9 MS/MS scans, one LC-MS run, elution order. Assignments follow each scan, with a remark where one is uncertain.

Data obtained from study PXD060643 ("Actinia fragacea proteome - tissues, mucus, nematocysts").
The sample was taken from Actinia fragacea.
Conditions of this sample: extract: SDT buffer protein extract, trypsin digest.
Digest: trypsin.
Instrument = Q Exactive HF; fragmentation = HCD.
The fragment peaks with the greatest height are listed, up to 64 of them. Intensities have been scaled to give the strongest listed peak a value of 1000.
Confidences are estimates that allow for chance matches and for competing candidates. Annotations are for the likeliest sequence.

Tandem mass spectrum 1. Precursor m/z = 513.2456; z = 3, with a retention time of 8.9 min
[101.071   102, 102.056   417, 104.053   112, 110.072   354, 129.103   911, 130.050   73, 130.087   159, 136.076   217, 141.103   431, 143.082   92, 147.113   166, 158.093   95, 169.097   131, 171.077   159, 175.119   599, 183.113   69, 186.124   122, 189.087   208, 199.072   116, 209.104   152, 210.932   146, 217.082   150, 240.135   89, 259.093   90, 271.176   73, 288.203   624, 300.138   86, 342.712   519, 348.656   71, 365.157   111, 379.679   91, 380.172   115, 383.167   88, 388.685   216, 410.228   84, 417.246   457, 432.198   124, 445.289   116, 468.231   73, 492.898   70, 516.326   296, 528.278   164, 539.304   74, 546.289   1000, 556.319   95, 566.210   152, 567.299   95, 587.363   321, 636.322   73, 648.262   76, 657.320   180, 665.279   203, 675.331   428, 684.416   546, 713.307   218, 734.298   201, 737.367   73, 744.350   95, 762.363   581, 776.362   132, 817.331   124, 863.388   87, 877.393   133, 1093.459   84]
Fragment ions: 102.056 (E immonium), 104.053 (M immonium), 158.093 (y1-NH3), 175.119 (y1), 189.087 (int DT-CO), 199.072 (int DT-H2O), 217.082 (int DT), 259.093 (int EE), 271.176 (y2-NH3), 288.203 (y2), 300.138 (b2-NH3), 365.157 (y9^3), 379.679 (b6-H2O^2), 380.172 (b6-NH3^2), 388.685 (b6^2), 417.246 (y3), 432.198 (b7^2), 528.278 (y4-H2O), 546.289 (y4), 657.320 (y5-H2O), 675.331 (y5), 744.350 (y6-H2O), 762.363 (y6), 776.362 (b6), 863.388 (b7), 877.393 (y7), 1093.459 (y9)
Putative peptide: K[Carbamidomethyl]MKDTDSEEEIR
Chance of being right: 65%
Close rivals: KMK[Carbamidomethyl]DTDSEEEIR [5%]
The site of the modification is ambiguous.

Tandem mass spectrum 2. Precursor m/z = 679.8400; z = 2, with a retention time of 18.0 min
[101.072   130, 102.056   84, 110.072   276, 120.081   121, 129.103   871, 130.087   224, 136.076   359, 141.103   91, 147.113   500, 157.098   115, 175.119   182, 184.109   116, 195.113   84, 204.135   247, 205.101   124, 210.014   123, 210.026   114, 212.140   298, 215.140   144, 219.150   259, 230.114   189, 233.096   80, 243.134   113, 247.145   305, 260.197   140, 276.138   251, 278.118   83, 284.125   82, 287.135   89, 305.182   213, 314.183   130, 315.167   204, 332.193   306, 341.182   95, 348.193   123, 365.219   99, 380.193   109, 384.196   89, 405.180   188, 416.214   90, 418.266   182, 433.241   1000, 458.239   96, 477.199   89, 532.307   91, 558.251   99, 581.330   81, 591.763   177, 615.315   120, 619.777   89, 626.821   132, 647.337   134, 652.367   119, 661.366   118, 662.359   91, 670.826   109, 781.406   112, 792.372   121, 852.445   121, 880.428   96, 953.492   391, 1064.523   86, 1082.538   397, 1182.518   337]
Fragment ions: 102.056 (E immonium), 129.103 (y1-H2O), 130.087 (y1-NH3), 136.076 (Y immonium), 147.113 (y1), 212.140 (b2-CH4SO), 276.138 (b2), 305.182 (y3), 341.182 (b3-CH4SO), 348.193 (int AYL), 405.180 (b3), 418.266 (y4), 581.330 (y5), 647.337 (precursor-CH4SO^2), 652.367 (y6), 670.826 (precursor-NH3^2), 781.406 (y7), 852.445 (y8), 953.492 (y9), 1064.523 (y10-H2O), 1082.538 (y10)
Putative peptide: M[Oxidation]KETAEAYLGTK via the M+1 peak
Chance of being right: 99%
Mods: oxidation on M1 | Molecular formula: C58H96N14O21S | Explained intensity: 42% | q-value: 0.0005

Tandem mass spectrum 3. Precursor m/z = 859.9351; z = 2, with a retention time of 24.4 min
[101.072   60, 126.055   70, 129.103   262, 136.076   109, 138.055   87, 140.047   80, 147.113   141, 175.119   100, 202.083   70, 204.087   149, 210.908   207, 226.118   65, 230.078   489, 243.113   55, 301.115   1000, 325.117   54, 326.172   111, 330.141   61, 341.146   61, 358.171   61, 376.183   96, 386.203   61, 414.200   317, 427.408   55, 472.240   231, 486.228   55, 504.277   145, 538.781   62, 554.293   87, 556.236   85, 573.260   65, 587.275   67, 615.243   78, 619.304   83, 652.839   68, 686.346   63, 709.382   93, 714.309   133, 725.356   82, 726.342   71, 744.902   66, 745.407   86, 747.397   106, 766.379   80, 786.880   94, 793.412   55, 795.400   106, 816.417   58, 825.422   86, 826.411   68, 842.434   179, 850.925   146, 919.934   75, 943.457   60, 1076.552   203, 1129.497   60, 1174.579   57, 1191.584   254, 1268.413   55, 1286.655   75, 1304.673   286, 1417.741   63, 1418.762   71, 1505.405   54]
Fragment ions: 129.103 (y1-H2O), 147.113 (y1), 202.083 (a2), 230.078 (b2), 301.115 (b3), 358.171 (y3-H2O), 376.183 (y3), 386.203 (a4), 414.200 (b4), 504.277 (y4), 538.781 (y9^2), 619.304 (y5), 652.839 (y11^2), 709.382 (y12^2), 744.902 (y13^2), 745.407 (y13^2 M+1), 747.397 (y6), 793.412 (y14-NH3^2), 850.925 (precursor-NH3^2), 1076.552 (y9), 1191.584 (y10), 1286.655 (y11-H2O), 1304.673 (y11), 1417.741 (y12)
Putative peptide: DNALLDSEIKDKNDK via the M+1 peak
Chance of being right: 99%
Mods: none | Molecular formula: C71H120N20O29 | Explained intensity: 55% | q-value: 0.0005

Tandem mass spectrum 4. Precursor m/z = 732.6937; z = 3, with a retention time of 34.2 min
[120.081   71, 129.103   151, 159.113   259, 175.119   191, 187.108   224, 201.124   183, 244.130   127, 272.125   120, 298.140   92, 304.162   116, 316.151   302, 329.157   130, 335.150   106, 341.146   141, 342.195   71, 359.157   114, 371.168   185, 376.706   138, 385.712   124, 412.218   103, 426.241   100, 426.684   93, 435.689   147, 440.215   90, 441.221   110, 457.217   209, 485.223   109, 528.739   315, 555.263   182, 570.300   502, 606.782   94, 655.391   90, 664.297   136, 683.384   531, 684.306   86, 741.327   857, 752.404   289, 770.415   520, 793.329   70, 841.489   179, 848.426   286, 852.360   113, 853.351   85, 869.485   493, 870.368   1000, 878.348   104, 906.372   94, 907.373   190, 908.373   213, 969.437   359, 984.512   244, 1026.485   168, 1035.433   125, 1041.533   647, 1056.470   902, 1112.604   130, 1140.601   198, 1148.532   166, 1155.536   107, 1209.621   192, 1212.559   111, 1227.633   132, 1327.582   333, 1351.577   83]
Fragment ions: 159.113 (int SV-CO), 175.119 (y1), 187.108 (int SV), 201.124 (int LS), 244.130 (int GVS), 272.125 (int VN[Deamidated]G), 298.140 (int SVE-H2O), 304.162 (y2), 316.151 (int SVE), 329.157 (b3), 342.195 (b6^2), 359.157 (int SVN[Deamidated]G), 371.168 (y6^2), 376.706 (b7-H2O^2), 385.712 (b7^2), 426.241 (b8-H2O^2), 426.684 (y7-H2O^2), 435.689 (y7^2), 441.221 (y3), 457.217 (b4), 485.223 (y8^2), 528.739 (y9^2), 555.263 (y4), 570.300 (b5), 606.782 (y11^2), 655.391 (a6), 664.297 (y12^2), 683.384 (b6), 684.306 (y5), 741.327 (y6), 752.404 (b7-H2O), 770.415 (b7), 841.489 (a8), 852.360 (y7-H2O), 853.351 (y7-NH3), 869.485 (b8), 870.368 (y7), 969.437 (y8), 984.512 (b9), 1041.533 (b10), 1056.470 (y9), 1112.604 (a11), 1140.601 (b11), 1155.536 (y10), 1209.621 (b12-H2O), 1212.559 (y11), 1227.633 (b12), 1327.582 (y12)
Putative peptide: RGDQLLSVN[Deamidated]GVSVEGENHER
Chance of being right: 99%
Mods: deamidation on N9 | Molecular formula: C89H146N30O35 | Explained intensity: 85% | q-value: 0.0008

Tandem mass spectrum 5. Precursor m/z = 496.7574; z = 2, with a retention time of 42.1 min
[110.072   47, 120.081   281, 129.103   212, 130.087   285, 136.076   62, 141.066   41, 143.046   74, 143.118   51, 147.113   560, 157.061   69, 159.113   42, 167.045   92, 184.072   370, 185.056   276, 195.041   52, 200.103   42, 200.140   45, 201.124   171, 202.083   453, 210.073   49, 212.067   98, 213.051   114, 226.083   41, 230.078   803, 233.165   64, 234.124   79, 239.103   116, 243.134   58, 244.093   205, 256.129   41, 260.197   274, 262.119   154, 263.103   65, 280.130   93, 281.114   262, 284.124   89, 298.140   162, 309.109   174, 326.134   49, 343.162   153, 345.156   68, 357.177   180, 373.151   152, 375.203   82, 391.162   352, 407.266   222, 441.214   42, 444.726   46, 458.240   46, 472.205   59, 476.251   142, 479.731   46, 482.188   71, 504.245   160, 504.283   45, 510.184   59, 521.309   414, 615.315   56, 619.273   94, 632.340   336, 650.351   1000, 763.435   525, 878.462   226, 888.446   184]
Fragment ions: 120.081 (F immonium), 129.103 (y1-H2O), 130.087 (y1-NH3), 147.113 (y1), 202.083 (a2), 212.067 (b2-H2O), 213.051 (b2-NH3), 226.083 (int EN-H2O), 230.078 (b2), 234.124 (int NF-CO), 243.134 (int IE), 244.093 (int EN), 260.197 (y2), 262.119 (int NF), 326.134 (b3-NH3), 343.162 (b3), 357.177 (int IEN), 373.151 (int ENF-H2O), 375.203 (int NFI), 391.162 (int ENF), 407.266 (y3), 472.205 (b4), 504.245 (int IENF), 504.283 (y4-NH3), 521.309 (y4), 632.340 (y5-H2O), 650.351 (y5), 763.435 (y6), 878.462 (y7)
Putative peptide: NDIENFIK
Chance of being right: 99%
Mods: none | Molecular formula: C44H69N11O15 | Explained intensity: 69% | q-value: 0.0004

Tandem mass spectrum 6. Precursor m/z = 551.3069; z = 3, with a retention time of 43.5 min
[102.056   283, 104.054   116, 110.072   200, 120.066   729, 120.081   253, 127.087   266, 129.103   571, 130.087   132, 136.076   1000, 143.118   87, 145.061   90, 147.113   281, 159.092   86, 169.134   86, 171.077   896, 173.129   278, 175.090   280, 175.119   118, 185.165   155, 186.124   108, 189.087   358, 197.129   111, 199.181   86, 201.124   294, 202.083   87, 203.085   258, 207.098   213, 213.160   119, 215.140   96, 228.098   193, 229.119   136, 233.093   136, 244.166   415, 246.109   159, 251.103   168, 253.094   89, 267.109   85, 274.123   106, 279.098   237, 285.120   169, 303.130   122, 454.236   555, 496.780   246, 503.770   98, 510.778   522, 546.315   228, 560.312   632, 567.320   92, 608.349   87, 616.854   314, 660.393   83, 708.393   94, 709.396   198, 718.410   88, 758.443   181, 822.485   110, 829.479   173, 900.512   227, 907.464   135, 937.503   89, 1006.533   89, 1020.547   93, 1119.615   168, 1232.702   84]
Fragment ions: 102.056 (y1-H2O), 110.072 (H immonium), 120.066 (y1), 143.118 (a2), 189.087 (y2-H2O), 202.083 (int GGS), 207.098 (y2), 246.109 (y3-H2O), 303.130 (y4-H2O), 454.236 (b8^2), 510.778 (b9^2), 560.312 (b10^2), 616.854 (b11^2), 907.464 (b8), 1020.547 (b9), 1119.615 (b10), 1232.702 (b11)
Putative peptide: LGKNEIHDIVLVGGST
Chance of being right: 90%
Mods: none | Molecular formula: C72H122N20O24 | Explained intensity: 33% | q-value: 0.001

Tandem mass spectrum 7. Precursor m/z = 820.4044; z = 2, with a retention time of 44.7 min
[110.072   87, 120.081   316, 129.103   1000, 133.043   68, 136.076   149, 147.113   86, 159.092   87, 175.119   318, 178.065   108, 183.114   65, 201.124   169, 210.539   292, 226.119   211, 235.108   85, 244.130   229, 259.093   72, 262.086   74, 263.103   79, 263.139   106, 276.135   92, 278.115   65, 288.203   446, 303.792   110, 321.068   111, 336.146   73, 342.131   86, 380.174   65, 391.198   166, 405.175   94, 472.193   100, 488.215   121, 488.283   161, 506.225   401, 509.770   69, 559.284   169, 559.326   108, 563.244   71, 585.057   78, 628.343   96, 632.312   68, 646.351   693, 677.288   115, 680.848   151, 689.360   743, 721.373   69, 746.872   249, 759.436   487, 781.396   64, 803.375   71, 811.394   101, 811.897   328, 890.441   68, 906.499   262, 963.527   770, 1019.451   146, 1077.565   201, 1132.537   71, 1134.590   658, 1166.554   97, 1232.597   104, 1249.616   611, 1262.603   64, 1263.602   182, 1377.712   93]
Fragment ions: 120.081 (F immonium), 175.119 (y1), 183.114 (int IS-H2O), 201.124 (int IS), 235.108 (a2), 244.130 (int DK), 263.103 (b2), 288.203 (y2), 391.198 (b3), 488.215 (b4-H2O), 488.283 (y4), 506.225 (b4), 559.284 (y11-NH3^2), 559.326 (y5), 563.244 (b5), 628.343 (y6-H2O), 646.351 (y6), 677.288 (b6), 680.848 (y13-NH3^2), 689.360 (y13^2), 746.872 (y14^2), 759.436 (y7), 811.394 (precursor-H2O^2), 811.897 (precursor-NH3^2), 906.499 (y8), 963.527 (y9), 1077.565 (y10), 1134.590 (y11), 1232.597 (y12-NH3), 1249.616 (y12), 1377.712 (y13)
Putative peptide: FDKDGNGFISAAELR
Chance of being right: 90%
Mods: none | Molecular formula: C72H110N20O24 | Explained intensity: 67% | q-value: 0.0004

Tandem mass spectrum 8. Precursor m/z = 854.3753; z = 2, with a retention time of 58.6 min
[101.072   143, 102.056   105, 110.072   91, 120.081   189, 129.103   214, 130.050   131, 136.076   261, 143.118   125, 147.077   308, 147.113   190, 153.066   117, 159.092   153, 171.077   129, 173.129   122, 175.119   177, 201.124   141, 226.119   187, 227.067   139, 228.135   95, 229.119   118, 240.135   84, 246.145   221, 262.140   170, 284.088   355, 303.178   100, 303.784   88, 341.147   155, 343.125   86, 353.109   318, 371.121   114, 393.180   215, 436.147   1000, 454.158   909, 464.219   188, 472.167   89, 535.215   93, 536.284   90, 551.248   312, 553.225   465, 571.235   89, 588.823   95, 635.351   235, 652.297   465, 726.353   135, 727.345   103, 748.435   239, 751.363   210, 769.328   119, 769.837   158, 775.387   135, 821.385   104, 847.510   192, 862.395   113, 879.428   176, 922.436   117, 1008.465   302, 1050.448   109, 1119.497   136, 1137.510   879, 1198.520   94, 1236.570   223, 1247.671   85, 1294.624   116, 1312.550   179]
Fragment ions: 101.072 (Q immonium), 102.056 (a1), 129.103 (y1-H2O), 147.113 (y1), 173.129 (int TV-CO), 201.124 (int TV), 227.067 (b2), 228.135 (int QV), 229.119 (int VE), 262.140 (y2), 284.088 (b3), 343.125 (a4), 353.109 (b4-H2O), 371.121 (b4), 454.158 (b5-H2O), 472.167 (b5), 551.248 (y5), 553.225 (b6-H2O), 571.235 (b6), 652.297 (y6), 751.363 (y7), 862.395 (y8-NH3), 879.428 (y8), 1008.465 (y9), 1119.497 (y10-H2O), 1137.510 (y10), 1236.570 (y11)
Putative peptide: EN[Ammonia-loss]GSTVEEQVTAAM[Oxidation]DK
Chance of being right: 75%

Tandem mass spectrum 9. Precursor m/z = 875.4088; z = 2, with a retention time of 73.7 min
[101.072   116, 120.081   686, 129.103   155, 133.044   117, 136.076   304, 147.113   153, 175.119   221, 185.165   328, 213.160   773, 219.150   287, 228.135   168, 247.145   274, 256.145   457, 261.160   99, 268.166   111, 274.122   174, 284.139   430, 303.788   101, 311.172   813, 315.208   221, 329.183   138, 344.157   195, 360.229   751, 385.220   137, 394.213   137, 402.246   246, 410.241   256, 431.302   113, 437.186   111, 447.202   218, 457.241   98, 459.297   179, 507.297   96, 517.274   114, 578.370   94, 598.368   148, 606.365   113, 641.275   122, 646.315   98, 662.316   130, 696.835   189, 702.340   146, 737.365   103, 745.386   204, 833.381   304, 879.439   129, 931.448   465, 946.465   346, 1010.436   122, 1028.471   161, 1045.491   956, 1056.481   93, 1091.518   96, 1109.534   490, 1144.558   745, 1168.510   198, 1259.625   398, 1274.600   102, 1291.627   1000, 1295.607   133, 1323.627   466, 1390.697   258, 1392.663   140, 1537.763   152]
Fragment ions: 129.103 (y1-H2O), 136.076 (Y immonium), 147.113 (y1), 385.220 (y3), 437.186 (b4-H2O), 641.275 (b5), 696.835 (y11^2), 702.340 (y6), 833.381 (y7), 946.465 (y8), 1091.518 (y9-H2O), 1109.534 (y9), 1295.607 (y10), 1392.663 (y11)
Putative peptide: C[Pyro-carbamidomethyl]TIPWYIMTSEHTK
Chance of being right: 70%